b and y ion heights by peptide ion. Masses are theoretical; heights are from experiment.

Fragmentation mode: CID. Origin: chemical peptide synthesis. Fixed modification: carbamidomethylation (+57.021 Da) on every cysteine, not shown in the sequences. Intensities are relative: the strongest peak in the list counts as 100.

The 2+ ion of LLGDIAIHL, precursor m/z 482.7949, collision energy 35
227.175 (I=28)(b2) 269.161 (I=6)(y2) 284.197 (I=3)(b3) 369.711 (I=5)(y7^2) 382.245 (I=5)(y3)
399.224 (I=8)(b4) 417.248 (I=15)(b8^2) 426.253 (I=9)(y8^2) 453.282 (I=15)(y4) 512.308 (I=6)(b5)
566.366 (I=9)(y5) 583.345 (I=3)(b6) 681.393 (I=4)(y6) 696.429 (I=5)(b7) 738.414 (I=100)(y7)
833.488 (I=3)(b8) 851.499 (I=5)(y8)

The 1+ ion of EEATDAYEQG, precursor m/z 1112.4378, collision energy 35
496.204 (I=8)(y4) 546.204 (I=4)(b5) 567.241 (I=5)(y5) 617.241 (I=13)(b6) 682.268 (I=4)(y6)
780.305 (I=55)(b7) 783.316 (I=11)(y7) 854.353 (I=15)(y8) 909.347 (I=67)(b8) 983.395 (I=2)(y9)
1037.406 (I=100)(b9)

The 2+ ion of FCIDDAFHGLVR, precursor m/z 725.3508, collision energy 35
274.187 (I=10)(y2) 308.106 (I=43)(b2) 387.271 (I=7)(y3) 400.232 (I=1)(y7^2) 421.190 (I=10)(b3)
444.293 (I=64)(y4) 457.746 (I=5)(y8^2) 515.259 (I=7)(y9^2) 532.219 (I=1)(b9^2) 536.217 (I=16)(b4)
571.801 (I=40)(y10^2) 581.352 (I=77)(y5) 588.761 (I=1)(b10^2) 638.295 (I=2)(b11^2) 651.244 (I=44)(b5)
728.420 (I=7)(y6) 799.457 (I=60)(y7) 869.350 (I=6)(b7) 914.484 (I=68)(y8) 1006.409 (I=37)(b8)
1029.511 (I=100)(y9) 1063.430 (I=7)(b9) 1142.595 (I=84)(y10) 1176.514 (I=11)(b10) 1275.583 (I=19)(b11)
1302.626 (I=1)(y11)

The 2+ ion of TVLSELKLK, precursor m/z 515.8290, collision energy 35
201.123 (I=28)(b2) 260.197 (I=5)(y2) 314.207 (I=7)(b3) 388.292 (I=5)(y3) 401.239 (I=2)(b4)
415.771 (I=61)(y7^2) 465.305 (I=6)(y8^2) 501.376 (I=10)(y4) 530.282 (I=1)(b5) 630.419 (I=8)(y5)
643.366 (I=3)(b6) 717.451 (I=40)(y6) 771.461 (I=3)(b7) 830.535 (I=100)(y7) 884.545 (I=8)(b8)

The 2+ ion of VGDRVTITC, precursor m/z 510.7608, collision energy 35
179.048 (I=24)(y1) 272.124 (I=1)(b3) 280.096 (I=59)(y2) 375.202 (I=2)(y6^2) 393.180 (I=12)(y3)
421.740 (I=4)(b8^2) 428.225 (I=5)(b4) 432.716 (I=4)(y7^2) 461.227 (I=2)(y8^2) 494.228 (I=8)(y4)
527.294 (I=8)(b5) 593.296 (I=2)(y5) 628.341 (I=20)(b6) 741.425 (I=100)(b7) 749.397 (I=4)(y6)
842.473 (I=64)(b8) 864.424 (I=2)(y7) 921.446 (I=2)(y8)

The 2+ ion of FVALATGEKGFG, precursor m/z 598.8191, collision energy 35
223.108 (I=4)(y2) 247.144 (I=17)(b2) 280.129 (I=3)(y3) 297.648 (I=2)(y6^2) 318.181 (I=26)(b3)
383.690 (I=7)(y8^2) 408.224 (I=12)(y4) 431.265 (I=20)(b4) 440.232 (I=3)(y9^2) 459.258 (I=1)(b9^2)
475.751 (I=9)(y10^2) 487.769 (I=8)(b10^2) 502.302 (I=28)(b5) 525.285 (I=12)(y11^2) 537.267 (I=11)(y5)
561.303 (I=100)(b11^2) 660.372 (I=6)(b7) 695.336 (I=67)(y7) 766.373 (I=62)(y8) 789.414 (I=7)(b8)
879.457 (I=22)(y9) 917.509 (I=8)(b9) 950.494 (I=42)(y10) 974.531 (I=34)(b10)